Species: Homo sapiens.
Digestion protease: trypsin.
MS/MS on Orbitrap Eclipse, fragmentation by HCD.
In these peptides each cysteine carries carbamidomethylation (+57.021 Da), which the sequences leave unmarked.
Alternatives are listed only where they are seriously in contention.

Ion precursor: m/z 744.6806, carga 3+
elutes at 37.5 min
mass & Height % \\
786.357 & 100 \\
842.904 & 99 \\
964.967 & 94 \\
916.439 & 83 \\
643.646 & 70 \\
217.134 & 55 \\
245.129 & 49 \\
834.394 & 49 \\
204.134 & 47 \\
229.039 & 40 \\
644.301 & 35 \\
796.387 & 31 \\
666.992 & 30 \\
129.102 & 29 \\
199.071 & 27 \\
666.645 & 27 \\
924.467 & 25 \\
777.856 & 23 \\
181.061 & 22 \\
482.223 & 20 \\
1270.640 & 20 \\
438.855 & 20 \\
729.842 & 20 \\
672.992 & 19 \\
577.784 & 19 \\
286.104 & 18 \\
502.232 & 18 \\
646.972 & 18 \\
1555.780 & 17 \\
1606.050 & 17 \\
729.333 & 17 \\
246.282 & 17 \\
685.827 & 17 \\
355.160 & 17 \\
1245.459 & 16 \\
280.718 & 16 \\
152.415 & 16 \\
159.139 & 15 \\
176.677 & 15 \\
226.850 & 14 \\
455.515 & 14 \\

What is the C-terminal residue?
Lysine, written K.

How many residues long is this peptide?
20 residues in total.

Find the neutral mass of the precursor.
M = (m/z − 1.00728) × 3 = 2231.020 Da.

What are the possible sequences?
ESSPFINSTDTEKGKEYDGK - 0.99

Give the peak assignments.
y14^2+ = 786.357, y15^2+ = 842.904, y17^2+ = 964.967, y16^2+ = 916.439, y17^3+ = 643.646, PF-CO internal = 217.134, PF internal = 245.129, y15-NH3^2+ = 834.394, y2 = 204.134, y7 = 796.387, y1-H2O = 129.102, b2-H2O = 199.071, y8 = 924.467, y14-NH3^2+ = 777.856, y4 = 482.223, y10^2+ = 577.784, b3-H2O = 286.104, y13^2+ = 729.333, y12^2+ = 685.827